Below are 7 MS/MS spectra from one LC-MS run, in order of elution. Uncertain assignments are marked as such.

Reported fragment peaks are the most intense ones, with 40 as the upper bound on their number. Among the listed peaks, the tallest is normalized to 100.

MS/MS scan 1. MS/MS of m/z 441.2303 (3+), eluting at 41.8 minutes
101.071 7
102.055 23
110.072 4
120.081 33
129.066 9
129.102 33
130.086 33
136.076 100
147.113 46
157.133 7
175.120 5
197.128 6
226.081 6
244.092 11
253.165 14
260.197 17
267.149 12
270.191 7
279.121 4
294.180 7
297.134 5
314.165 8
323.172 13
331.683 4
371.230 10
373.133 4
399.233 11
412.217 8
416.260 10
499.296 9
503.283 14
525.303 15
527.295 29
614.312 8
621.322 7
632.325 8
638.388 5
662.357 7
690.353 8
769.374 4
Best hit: LREQYENEIK, probability 0.95
Modified residues: none; Explained intensity: 71%; Neutral mass: 1320.669 Da
Matched peaks: 136.076: immonium Y, 147.113: y1+, 129.102: y1-H2O+, 130.086: y1-NH3+, 527.295: b4+, 102.055: immonium E, 260.197: y2+, 253.165: b2-NH3+, 503.283: y4+, 244.092: int. EN, 399.233: b3+, 371.230: y3-H2O+, 499.296: a4+, 632.325: y5+, 690.353: b5+, 614.312: y5-H2O+, 270.191: b2+, 662.357: a5+, 101.071: immonium Q, 226.081: int. EN-H2O, 373.133: int. ENE

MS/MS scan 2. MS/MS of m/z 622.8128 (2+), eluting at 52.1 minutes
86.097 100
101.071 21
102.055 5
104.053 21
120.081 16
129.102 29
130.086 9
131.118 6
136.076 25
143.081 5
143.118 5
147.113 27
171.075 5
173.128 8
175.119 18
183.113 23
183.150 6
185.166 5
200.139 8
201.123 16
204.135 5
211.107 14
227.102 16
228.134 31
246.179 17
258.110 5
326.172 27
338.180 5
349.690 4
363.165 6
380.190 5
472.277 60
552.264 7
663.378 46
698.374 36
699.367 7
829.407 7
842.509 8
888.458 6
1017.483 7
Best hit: LNSTMPEPEVK, probability 0.90
Modified residues: none; Explained intensity: 63%; Neutral mass: 1243.611 Da
Matched peaks: 86.097: immonium L/I, 472.277: y4+, 698.374: y6+, 228.134: b2+, 129.102: y1-H2O+, 326.172: int. PEV, 147.113: y1+, 104.053: immonium M, 246.179: y2+, 227.102: int. PE, 211.107: b2-NH3+, 130.086: y1-NH3+, 200.139: a2+, 829.407: y7+, 552.264: int. PEPEV, 1017.483: y9+, 102.055: immonium E, 349.690: y6++

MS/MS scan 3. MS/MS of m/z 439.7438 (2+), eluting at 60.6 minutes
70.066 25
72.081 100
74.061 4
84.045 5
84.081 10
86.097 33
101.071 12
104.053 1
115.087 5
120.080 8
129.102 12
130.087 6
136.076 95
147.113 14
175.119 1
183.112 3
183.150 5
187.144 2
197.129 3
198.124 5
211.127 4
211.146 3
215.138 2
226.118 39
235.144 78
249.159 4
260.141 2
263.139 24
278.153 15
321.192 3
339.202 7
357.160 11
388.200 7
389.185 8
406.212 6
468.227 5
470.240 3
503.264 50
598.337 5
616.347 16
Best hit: not identified
Neutral mass: 877.473 Da

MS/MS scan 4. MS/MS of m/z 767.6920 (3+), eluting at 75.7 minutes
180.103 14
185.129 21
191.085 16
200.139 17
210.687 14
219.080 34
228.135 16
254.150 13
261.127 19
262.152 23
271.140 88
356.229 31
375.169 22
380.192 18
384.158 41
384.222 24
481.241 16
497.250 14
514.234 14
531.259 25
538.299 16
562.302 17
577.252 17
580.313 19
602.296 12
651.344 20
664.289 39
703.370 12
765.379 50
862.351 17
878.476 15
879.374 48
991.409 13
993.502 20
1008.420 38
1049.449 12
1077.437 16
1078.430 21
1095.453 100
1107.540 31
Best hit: none found
Neutral mass: 2300.054 Da

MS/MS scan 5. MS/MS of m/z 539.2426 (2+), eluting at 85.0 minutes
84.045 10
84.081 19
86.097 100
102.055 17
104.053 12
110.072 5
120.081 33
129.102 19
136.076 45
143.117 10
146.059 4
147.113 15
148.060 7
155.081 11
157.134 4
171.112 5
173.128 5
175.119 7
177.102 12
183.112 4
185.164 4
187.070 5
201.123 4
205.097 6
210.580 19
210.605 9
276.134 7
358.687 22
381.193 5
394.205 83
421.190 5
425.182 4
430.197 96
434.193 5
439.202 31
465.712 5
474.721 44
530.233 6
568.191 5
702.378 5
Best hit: unassigned
Neutral mass: 1076.471 Da

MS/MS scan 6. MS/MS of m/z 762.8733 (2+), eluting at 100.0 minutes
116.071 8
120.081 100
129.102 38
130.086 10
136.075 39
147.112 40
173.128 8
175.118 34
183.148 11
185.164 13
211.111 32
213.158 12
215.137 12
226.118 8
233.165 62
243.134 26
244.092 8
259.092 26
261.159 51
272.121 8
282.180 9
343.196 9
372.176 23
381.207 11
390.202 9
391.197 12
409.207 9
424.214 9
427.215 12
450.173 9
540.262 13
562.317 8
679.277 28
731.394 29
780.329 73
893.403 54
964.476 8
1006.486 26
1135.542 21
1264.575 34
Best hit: FLEELLTTQC[Carbamidomethyl]DR, probability 0.98
Modified residues: carbamidomethylation on C10; Explained intensity: 62%; Neutral mass: 1523.732 Da
Matched peaks: 120.081: immonium F, 780.329: y6+, 233.165: a2+, 893.403: y7+, 261.159: b2+, 175.118: y1+, 1264.575: y10+, 679.277: y5+, 243.134: int. LE, 1006.486: y8+, 259.092: int. EE, 372.176: int. LEE, 1135.542: y9+, 215.137: int. LT, 390.202: b3+, 450.173: y3+

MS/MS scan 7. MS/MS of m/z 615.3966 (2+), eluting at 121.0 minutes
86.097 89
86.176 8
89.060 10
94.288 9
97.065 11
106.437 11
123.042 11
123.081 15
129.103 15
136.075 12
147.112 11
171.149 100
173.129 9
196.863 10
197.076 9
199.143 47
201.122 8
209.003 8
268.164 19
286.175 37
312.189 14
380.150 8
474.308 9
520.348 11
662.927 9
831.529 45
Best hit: VVSIPTLILFK, probability 0.85 or something else, probability 0.15
Modified residues: none; Explained intensity: 74%; Neutral mass: 1228.779 Da
Matched peaks: 171.149: a2+, 86.097: immonium L/I, 199.143: b2+, 831.529: y7+, 286.175: b3+, 268.164: b3-H2O+, 129.103: y1-H2O+, 312.189: int. IPT, 147.112: y1+, 520.348: y4+, 173.129: int. SI-CO, 201.122: int. SI

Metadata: Multi-omics study (metagenomics, metatranscriptomics, metabolomics and metaproteomics) of fecal microbiomes from people with Parkinson's disease, people with idiopathic REM sleep behaviour disorder (a prodrome of Parkinson's disease) and healthy controls. These runs are label-free metaproteomics of stool samples, aimed at functional differences of the gut microbiome between the groups. Sample conditions: organism: human gut metagenome; material: feces; clinical group: idiopathic REM sleep behaviour disorder. Protease used: trypsin. Which instrument? Q Exactive HF.